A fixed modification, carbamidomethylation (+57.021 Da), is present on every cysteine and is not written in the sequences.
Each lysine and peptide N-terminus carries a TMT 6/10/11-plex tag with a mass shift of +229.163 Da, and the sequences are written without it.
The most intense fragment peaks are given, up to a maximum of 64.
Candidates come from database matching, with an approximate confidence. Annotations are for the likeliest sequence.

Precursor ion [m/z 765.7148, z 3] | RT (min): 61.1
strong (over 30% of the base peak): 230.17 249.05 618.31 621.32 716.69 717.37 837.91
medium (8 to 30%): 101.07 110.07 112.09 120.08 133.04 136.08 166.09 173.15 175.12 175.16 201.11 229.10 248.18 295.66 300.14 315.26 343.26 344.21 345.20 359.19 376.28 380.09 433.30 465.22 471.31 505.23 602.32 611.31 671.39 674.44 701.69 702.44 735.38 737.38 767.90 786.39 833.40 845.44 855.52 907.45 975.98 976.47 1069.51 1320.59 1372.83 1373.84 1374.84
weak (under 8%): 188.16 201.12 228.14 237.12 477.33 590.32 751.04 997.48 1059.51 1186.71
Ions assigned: 166.09 -> y(1) +F; 237.12 -> y(2) +A; 465.22 -> y(4) +PM; 621.32 -> y(5) +R; 833.40 -> y(7) +PD; 975.98 -> y(16)^2; 345.20 -> b(1) +D; 505.23 -> b(2) +C; 618.31 -> b(3) +I; 845.44 -> b(5) +VQ; 837.91 -> b(12)^2; 1059.51 -> y(9)-17; 1320.59 -> y(11)-17; 907.45 -> b(13)-17^2; 590.32 -> a(3); 300.14 -> internal-PMA; 101.07 -> Imm-Q; 112.09 -> Imm-R-17; 120.08 -> Imm-F; 133.04 -> Imm-C(cam); 230.17 -> cleaved tag; 976.47 -> y(16)^2+i
Best hit: DCIVQLCTSRPDRPMAF
Conf.: 99%
Modified residues: only the fixed ones
Formula: C94[13C]4H160N27[15N]O29S3
Precursor error: +2.3 ppm
Backbone bonds with an ion: 9 of 16
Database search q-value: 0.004
Protein: cAMP-dependent protein kinase type I-alpha regulatory subunit (PRKAR1A, A0A669CJ10)
Organism: Oreochromis niloticus
Specificity: one end was not made by the enzyme

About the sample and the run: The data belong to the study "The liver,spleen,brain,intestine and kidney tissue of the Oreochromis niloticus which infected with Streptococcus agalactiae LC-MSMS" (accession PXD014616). Sample from Oreochromis niloticus niloticus. Experimental condition: fraction: 5. Digested with trypsin. Which instrument and fragmentation? Q Exactive and HCD.